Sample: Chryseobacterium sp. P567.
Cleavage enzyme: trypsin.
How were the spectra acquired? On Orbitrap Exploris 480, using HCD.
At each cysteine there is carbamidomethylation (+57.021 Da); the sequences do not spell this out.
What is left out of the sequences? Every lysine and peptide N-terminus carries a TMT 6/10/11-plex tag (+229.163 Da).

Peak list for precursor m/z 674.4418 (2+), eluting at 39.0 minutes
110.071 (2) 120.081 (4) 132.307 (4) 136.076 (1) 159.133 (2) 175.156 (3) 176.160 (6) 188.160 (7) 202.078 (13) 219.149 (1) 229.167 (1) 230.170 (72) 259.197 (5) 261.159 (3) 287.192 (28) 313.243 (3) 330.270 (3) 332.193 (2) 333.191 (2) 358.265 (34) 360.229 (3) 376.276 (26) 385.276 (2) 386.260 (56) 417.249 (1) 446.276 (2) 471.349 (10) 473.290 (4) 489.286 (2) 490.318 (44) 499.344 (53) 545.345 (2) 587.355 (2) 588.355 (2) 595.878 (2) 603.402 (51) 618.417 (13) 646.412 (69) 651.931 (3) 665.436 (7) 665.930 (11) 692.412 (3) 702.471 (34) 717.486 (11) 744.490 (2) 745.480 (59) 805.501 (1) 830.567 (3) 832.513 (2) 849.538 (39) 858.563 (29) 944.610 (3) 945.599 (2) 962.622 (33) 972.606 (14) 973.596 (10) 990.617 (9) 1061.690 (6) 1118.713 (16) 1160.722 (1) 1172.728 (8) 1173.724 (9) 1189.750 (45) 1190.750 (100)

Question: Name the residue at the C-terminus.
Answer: Lysine, K.

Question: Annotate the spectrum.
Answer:
376.28 → y(1)
490.32 → y(2)
603.40 → y(3)
702.47 → y(4)
849.54 → y(5)
962.62 → y(6)
1061.69 → y(7)
287.19 → b(1)
386.26 → b(2)
499.34 → b(3)
646.41 → b(4)
745.48 → b(5)
858.56 → b(6)
972.61 → b(7)
473.29 → y(2)-NH3
832.51 → y(5)-NH3
945.60 → y(6)-NH3
259.20 → a(1)
358.27 → a(2)
471.35 → a(3)
618.42 → a(4)
717.49 → a(5)
830.57 → a(6)
944.61 → a(7)
665.44 → prec-H2O²⁺
665.93 → prec-NH3²⁺
261.16 → int(LF)
360.23 → int(VLF)
120.08 → imm(F)
230.17 → tag ion

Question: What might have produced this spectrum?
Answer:
1. GVLFVINK 99%

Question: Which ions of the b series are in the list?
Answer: b1, b2, b3, b4, b5, b6 and b7.

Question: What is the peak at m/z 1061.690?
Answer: That peak, m/z 1061.690, is y(7): the last 7 residues (VLFVINK), charge 1+.

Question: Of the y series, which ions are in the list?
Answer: y1, y2, y3, y4, y5, y6 and y7.

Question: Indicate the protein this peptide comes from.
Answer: Large ribosomal subunit protein bL36 (rpmJ, A0A1Z3W7H7, Chryseobacterium indologenes), residues 21 to 28.